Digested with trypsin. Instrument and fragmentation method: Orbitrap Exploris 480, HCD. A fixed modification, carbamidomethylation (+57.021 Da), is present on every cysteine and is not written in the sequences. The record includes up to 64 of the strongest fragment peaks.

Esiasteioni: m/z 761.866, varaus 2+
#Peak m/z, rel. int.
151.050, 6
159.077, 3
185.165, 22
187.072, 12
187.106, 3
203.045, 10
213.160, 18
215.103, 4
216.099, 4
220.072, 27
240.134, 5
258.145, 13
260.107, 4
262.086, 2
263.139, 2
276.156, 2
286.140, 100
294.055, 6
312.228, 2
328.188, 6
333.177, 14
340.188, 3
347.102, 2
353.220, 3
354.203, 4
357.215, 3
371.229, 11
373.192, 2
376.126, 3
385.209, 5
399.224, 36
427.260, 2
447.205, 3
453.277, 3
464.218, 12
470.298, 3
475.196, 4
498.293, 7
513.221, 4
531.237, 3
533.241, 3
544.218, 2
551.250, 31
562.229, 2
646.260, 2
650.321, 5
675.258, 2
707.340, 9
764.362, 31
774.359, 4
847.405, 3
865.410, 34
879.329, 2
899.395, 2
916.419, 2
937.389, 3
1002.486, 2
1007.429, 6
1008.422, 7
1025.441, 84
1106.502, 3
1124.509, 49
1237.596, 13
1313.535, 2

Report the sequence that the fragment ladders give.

With a charge of 2+, the precursor at m/z 761.866 amounts to 1521.717 Da as a neutral molecule.

Start at 19.018 (water plus a proton) and follow the y series from the C-terminus:
y2 276.156: +257.138 = maybe E + K, or R + T; order not shown
y3 333.177: +57.021 = G
y4 464.218: +131.041 = M
y5 551.250: +87.032 = S
y6 650.321: +99.071 = V
y7 707.340: +57.019 = G
y8 764.362: +57.022 = G
y9 865.410: +101.048 = T
y10 1025.441: +160.031 = C(+57.02)
y11 1124.509: +99.068 = V
y12 1237.596: +113.087 = L/I
How far from the last y ion to MH+? 285.13 = maybe E + R, or V + W; order not shown

b series, N-terminal end first, starting from the mass of a proton (1.007):
b(n) 187.072: +186.065 = maybe W, or A + D, or E + G; order not shown
b(n) 286.140: +99.068 = V
b(n) 399.224: +113.084 = L/I
b(n) 498.293: +99.069 = V

Together the steps give [186.065 Da]VLVCTGGVSMG[257.138 Da], with each open stretch written as its mass. Each L may be isoleucine.

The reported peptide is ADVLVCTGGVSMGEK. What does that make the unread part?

Gap 186.065 -> AD (186.064)
Gap 257.138 -> EK (257.138)
Whole peptide: calculated 1521.717 Da, measured 1521.717.

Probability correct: 99%
Explained peaks:
| m/z | ion |
|---|---|
| 159.077 | a2+ |
| 185.165 | internal VL-CO |
| 187.072 | b2+ |
| 187.106 | internal VS |
| 213.160 | internal VL |
| 215.103 | internal DV |
| 216.099 | internal TGG |
| 258.145 | a3+ |
| 260.107 | internal VC |
| 262.086 | internal CT |
| 276.156 | y2+ |
| 286.140 | b3+ |
| 312.228 | internal VLV |
| 328.188 | internal DVL |
| 333.177 | y3+ |
| 371.229 | a4+ |
| 373.192 | internal LVC |
| 399.224 | b4+ |
| 464.218 | y4+ |
| 470.298 | a5+ |
| 498.293 | b5+ |
| 513.221 | y10++ |
| 533.241 | y5-H2O+ |
| 551.250 | y5+ |
| 650.321 | y6+ |
| 707.340 | y7+ |
| 764.362 | y8+ |
| 847.405 | y9-H2O+ |
| 865.410 | y9+ |
| 1007.429 | y10-H2O+ |
| 1008.422 | y10-NH3+ |
| 1025.441 | y10+ |
| 1106.502 | y11-H2O+ |
| 1124.509 | y11+ |
| 1237.596 | y12+ |